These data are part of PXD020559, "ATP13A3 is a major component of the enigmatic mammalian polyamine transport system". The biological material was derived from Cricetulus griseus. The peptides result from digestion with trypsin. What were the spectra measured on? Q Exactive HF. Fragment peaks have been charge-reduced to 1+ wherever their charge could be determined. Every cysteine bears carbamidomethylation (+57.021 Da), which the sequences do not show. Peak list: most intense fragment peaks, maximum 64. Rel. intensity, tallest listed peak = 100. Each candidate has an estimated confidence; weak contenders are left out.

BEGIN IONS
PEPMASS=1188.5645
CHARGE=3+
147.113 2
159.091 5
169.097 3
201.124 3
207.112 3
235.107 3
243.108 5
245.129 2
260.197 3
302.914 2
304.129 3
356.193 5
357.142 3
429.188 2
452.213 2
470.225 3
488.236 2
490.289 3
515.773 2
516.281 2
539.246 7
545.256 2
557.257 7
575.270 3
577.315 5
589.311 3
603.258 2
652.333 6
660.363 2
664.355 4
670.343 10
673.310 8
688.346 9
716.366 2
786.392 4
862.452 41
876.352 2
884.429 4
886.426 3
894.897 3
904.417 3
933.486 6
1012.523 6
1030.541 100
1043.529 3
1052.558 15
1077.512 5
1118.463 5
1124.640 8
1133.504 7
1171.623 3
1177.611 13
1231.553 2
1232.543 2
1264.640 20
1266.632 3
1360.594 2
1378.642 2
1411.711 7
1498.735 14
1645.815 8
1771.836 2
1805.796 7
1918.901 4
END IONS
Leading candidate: LSGTESISENDPFWNQLFSFSFPAPTSSTELK - very high
Modified residues: none; Chemical formula: C162H235N37O54; Calculated mass: 3562.6780 Da; Mass error: -1.8 ppm; Intensity explained: 79%; Bond coverage: 20 of 31; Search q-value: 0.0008; From protein: Dymeclin (Dym, A0A8C2LK50); Species: Cricetulus griseus; Measured neutral mass: 3562.672 Da; Residues the ladder does not order: L1-S2, G3-E5, S8-E9, N10-D11, P12-Q16, P25-T26, T29-E30
Peak identities: y1+ = 147.113 | y2+ = 260.197 | y4+ = 490.289 | y5+ = 577.315 | y6+ = 664.355 | y8+ = 862.452 | y9+ = 933.486 | y10+ = 1030.541 | y10++ = 515.773 | y11+ = 1177.611 | y11++ = 589.311 | y12+ = 1264.640 | y13+ = 1411.711 | y14+ = 1498.735 | y15+ = 1645.815 | b2+ = 201.124 | b5+ = 488.236 | b6+ = 575.270 | b7+ = 688.346 | b9+ = 904.417 | b11+ = 1133.504 | b16+ = 1805.796 | b17+ = 1918.901 | y10-H2O+ = 1012.523 | b5-H2O+ = 470.225 | b6-H2O+ = 557.257 | b7-H2O+ = 670.343 | b9-H2O+ = 886.426 | b13-NH3+ = 1360.594 | int. PA = 169.097 | int. FS-CO = 207.112 | int. FS = 235.107 | int. NQ = 243.108 | int. PF = 245.129 | int. NQL = 356.193 | int. WNQ = 429.188 | int. PTSSTE = 603.258 | int. PFWNQ = 673.310 | int. PFWNQL = 786.392 | imm. W = 159.091